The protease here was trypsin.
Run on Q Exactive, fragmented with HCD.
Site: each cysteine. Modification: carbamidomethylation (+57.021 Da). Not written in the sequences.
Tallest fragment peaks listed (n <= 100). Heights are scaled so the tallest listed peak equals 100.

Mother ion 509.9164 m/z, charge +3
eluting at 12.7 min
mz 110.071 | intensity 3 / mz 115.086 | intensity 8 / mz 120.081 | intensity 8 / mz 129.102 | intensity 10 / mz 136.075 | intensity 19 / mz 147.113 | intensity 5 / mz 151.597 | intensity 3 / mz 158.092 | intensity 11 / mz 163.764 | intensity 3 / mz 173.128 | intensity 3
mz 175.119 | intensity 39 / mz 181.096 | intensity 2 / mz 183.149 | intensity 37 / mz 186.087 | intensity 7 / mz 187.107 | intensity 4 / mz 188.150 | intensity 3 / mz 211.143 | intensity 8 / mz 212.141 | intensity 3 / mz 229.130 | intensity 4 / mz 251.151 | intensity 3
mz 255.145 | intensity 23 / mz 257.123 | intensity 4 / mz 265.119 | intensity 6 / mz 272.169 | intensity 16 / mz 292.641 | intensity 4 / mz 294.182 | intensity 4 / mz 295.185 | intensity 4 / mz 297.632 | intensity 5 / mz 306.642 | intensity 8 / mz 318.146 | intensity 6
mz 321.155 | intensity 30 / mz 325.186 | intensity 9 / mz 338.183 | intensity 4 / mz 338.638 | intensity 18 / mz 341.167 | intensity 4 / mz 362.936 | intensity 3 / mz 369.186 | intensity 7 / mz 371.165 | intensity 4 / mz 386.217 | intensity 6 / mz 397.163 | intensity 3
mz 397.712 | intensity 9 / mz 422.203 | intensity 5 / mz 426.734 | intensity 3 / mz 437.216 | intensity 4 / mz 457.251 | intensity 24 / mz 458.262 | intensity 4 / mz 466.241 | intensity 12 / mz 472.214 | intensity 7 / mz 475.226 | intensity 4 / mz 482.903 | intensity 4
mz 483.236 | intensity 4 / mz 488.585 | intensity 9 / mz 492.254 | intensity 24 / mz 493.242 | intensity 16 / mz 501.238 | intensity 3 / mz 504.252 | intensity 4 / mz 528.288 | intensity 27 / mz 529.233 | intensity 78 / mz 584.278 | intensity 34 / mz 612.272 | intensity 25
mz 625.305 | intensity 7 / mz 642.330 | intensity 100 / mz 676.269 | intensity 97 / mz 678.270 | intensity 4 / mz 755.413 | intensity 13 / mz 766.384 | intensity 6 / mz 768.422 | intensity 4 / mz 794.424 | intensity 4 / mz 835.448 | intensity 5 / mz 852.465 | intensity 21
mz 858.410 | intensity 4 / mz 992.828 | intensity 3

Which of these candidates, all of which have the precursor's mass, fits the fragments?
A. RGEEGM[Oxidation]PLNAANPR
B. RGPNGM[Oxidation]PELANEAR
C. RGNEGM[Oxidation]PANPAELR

A, i.e. RGEEGM[Oxidation]PLNAANPR.

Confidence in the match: 0.99
Peak annotations:
m/z 175.119: y1
m/z 272.169: y2
m/z 386.217: y3
m/z 457.251: y4
m/z 229.130: y4(2+)
m/z 528.288: y5
m/z 642.330: y6
m/z 755.413: y7
m/z 852.465: y8
m/z 426.734: y8(2+)
m/z 472.214: b4
m/z 529.233: b5
m/z 265.119: b5(2+)
m/z 676.269: b6
m/z 338.638: b6(2+)
m/z 158.092: y1-NH3
m/z 255.145: y2-NH3
m/z 369.186: y3-NH3
m/z 625.305: y6-NH3
m/z 835.448: y8-NH3
m/z 584.278: y11-H2O(2+)
m/z 612.272: b6-CH4SO
m/z 501.238: a5
m/z 488.585: precursor-CH4SO(3+)
m/z 183.149: int. PL-CO
m/z 186.087: int. NA
m/z 211.143: int. PL
m/z 257.123: int. NAA
m/z 325.186: int. PLN
m/z 371.165: int. NAAN